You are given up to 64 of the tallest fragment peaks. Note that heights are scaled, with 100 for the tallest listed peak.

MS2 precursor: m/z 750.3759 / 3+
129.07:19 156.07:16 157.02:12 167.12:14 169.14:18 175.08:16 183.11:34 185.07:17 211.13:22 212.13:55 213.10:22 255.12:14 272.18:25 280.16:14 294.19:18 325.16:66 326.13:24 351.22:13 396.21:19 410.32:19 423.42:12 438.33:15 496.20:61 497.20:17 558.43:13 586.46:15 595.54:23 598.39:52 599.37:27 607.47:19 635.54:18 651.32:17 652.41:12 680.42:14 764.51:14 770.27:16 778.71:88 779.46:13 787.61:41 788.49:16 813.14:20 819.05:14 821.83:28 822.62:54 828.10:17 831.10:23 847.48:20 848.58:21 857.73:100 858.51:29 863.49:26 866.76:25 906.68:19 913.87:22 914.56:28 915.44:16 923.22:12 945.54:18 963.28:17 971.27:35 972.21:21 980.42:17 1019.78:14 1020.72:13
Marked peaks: y1 175.08, y2 272.18, y6 598.39, y12++ 635.54, y18++ 906.68, b2 211.13, b3 325.16, b4 438.33, b10 980.42, y8-H3PO4 764.51, y12-H3PO4++ 586.46, y18-H3PO4++ 857.73, y20-H3PO4++ 971.27, a2 183.11, y2-NH3 or b5++ 255.12, y15++ or y16-H3PO4++ 778.71, y6 M+1 599.37
ID: LPNLASPSAEGPPRPS[+79.9663]PGTAPR
Est. probability: 95%
Molecular formula: C94H154N29O33P | Calculated mass: 2248.1001 Da | Precursor mass error: +2.5 ppm | Matched intensity: 37% | Cleavages seen: 7 of 21 | Protein match: Target of Myb1 membrane trafficking protein (Tom1, O88746) | Residues: 457-478 | Residues whose order the peaks leave open: L1-P2, A5-E10, G11-S16, P17-A20

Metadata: Derived from Mus musculus. The spectra were recorded on Orbitrap Fusion Lumos. Low-resolution MS/MS; allow 0.5 m/z on fragment masses.